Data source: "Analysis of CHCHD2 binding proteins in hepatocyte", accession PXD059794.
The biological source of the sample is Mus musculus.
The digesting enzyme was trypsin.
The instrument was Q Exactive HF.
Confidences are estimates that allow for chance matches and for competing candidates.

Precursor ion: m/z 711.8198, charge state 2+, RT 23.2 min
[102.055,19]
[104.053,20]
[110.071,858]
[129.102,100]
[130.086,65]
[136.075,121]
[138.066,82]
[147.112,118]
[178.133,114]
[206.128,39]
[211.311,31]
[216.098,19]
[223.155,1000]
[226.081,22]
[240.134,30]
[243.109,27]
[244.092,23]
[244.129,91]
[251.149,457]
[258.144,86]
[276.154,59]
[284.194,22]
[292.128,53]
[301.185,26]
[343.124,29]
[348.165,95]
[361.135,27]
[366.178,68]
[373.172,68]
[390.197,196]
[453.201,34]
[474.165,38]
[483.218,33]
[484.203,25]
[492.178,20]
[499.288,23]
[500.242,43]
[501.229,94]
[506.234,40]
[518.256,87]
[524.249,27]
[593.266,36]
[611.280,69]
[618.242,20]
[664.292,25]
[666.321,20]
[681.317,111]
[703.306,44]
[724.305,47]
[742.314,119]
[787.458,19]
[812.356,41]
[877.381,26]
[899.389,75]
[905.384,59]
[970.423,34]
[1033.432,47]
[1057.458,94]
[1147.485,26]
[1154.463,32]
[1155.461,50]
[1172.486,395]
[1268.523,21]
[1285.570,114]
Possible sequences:
#1 HIDSASMYQNEK 0.99
Formula: C59H91N17O22S
Bond coverage: 11 of 11
Order not fixed by the main ion series: none
Matched peaks: 147.112 = y1 | 276.154 = y2 | 390.197 = y3 | 518.256 = y4 | 681.317 = y5 | 812.356 = y6 | 899.389 = y7 | 970.423 = y8 | 1057.458 = y9 | 1172.486 = y10 | 1285.570 = y11 | 251.149 = b2 | 366.178 = b3 | 453.201 = b4 | 524.249 = b5 | 611.280 = b6 | 742.314 = b7 | 905.384 = b8 | 1033.432 = b9 | 1147.485 = b10 | 129.102 = y1-H2O | 130.086 = y1-NH3 | 258.144 = y2-H2O | 373.172 = y3-NH3 | 500.242 = y4-H2O | 501.229 = y4-NH3 | 664.292 = y5-NH3 | 1154.463 = y10-H2O | 1155.461 = y10-NH3 | 1268.523 = y11-NH3 | 348.165 = b3-H2O | 506.234 = b5-H2O | 593.266 = b6-H2O | 724.305 = b7-H2O | 223.155 = a2 | 877.381 = a8 | 703.306 = precursor-NH3(2+) | 216.098 = int(NE-CO) | 226.081 = int(NE-H2O) | 243.109 = int(QN) | 244.092 = int(NE) | 292.128 = int(YQ) | 361.135 = int(DSAS) | 102.055 = Imm-E | 104.053 = Imm-M | 110.071 = Imm-H | 136.075 = Imm-Y